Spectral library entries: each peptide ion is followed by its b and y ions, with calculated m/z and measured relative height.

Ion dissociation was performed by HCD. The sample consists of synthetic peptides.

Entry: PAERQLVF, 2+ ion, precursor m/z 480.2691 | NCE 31
[166.086, 68] (y1)
[169.097, 11] (b2)
[265.155, 13] (y2)
[291.653, 23] (b5²⁺)
[348.195, 71] (b6²⁺)
[397.730, 11] (b7²⁺)
[454.241, 8] (b4)
[582.299, 34] (b5)
[662.398, 7] (y5)
[695.383, 100] (b6)
[791.441, 30] (y6)
[794.452, 29] (b7)
[862.478, 63] (y7)

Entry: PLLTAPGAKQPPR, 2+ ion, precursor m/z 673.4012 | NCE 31
[175.119, 3] (y1)
[211.144, 35] (b2)
[324.228, 17] (b3)
[369.224, 11] (y3)
[425.276, 10] (b4)
[425.748, 14] (y8²⁺)
[461.267, 8] (y9²⁺)
[496.313, 11] (b5)
[497.283, 3] (y4)
[511.791, 6] (y10²⁺)
[568.333, 17] (y11²⁺)
[624.875, 5] (y12²⁺)
[625.378, 8] (y5)
[696.415, 2] (y6)
[753.437, 5] (y7)
[850.489, 100] (y8)
[921.526, 22] (y9)
[977.578, 3] (b10)
[1022.574, 30] (y10)
[1135.658, 14] (y11)
[1248.742, 2] (y12)

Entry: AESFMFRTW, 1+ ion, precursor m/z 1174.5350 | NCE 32
[201.087, 12] (b2)
[205.097, 4] (y1)
[288.119, 17] (b3)
[306.145, 17] (y2)
[435.187, 23] (b4)
[462.246, 11] (y3)
[566.228, 19] (b5)
[609.314, 9] (y4)
[713.296, 4] (b6)
[740.355, 4] (y5)
[869.397, 57] (b7)
[887.423, 24] (y6)
[970.445, 18] (b8)
[974.455, 100] (y7)

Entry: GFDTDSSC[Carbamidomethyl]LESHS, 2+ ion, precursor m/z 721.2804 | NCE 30
[106.050, 7] (y1)
[205.097, 73] (b2)
[243.109, 55] (y2)
[320.124, 70] (b3)
[330.141, 55] (y3)
[421.172, 23] (b4)
[459.183, 50] (y4)
[572.267, 32] (y5)
[732.298, 50] (y6)
[819.330, 70] (y7)
[906.362, 100] (y8)
[1021.389, 66] (y9)
[1122.437, 48] (y10)
[1237.464, 55] (y11)

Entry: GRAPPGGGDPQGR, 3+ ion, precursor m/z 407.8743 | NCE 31
[175.119, 9] (y1)
[214.130, 11] (b2)
[229.130, 43] (y4²⁺)
[232.140, 9] (y2)
[285.167, 42] (b3)
[297.161, 9] (b7²⁺)
[325.672, 4] (b8²⁺)
[360.199, 18] (y3)
[382.220, 10] (b4)
[457.252, 100] (y4)
[536.294, 16] (b6)
[572.279, 4] (y5)
[593.315, 6] (b7)
[629.300, 3] (y6)
[650.337, 14] (b8)
[686.322, 7] (y7)
[743.343, 12] (y8)
[765.364, 14] (b9)
[840.396, 4] (y9)

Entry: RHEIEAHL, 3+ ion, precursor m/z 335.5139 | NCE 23
[132.102, 31] (y1)
[147.587, 46] (b2²⁺)
[212.109, 58] (b3²⁺)
[268.651, 16] (b4²⁺)
[269.161, 42] (y2)
[291.666, 11] (y5²⁺)
[294.167, 78] (b2)
[333.172, 40] (b5²⁺)
[340.198, 30] (y3)
[368.690, 27] (b6²⁺)
[423.210, 100] (b3)
[437.220, 16] (b7²⁺)
[469.241, 79] (y4)
[536.294, 6] (b4)
[582.325, 26] (y5)
[665.337, 23] (b5)
[711.367, 8] (y6)
[736.374, 64] (b6)